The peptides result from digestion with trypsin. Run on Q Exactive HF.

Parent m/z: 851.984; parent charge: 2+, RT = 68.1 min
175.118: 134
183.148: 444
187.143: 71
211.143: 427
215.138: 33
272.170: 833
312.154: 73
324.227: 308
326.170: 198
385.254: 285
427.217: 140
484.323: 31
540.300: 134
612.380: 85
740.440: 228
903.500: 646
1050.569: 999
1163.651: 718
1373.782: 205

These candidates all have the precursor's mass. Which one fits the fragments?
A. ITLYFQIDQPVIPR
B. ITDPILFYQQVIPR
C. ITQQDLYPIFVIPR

Option B.

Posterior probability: 0.99
Ion assignments: 175.118: y1, 183.148: int(PI-CO), 187.143: a2, 211.143: int(PI), 215.138: b2, 272.170: y2, 312.154: b3-H2O, 324.227: int(PIL), 326.170: int(DPI), 385.254: y3, 427.217: b4, 484.323: y4, 540.300: b5, 612.380: y5, 740.440: y6, 903.500: y7, 1050.569: y8, 1163.651: y9, 1373.782: y11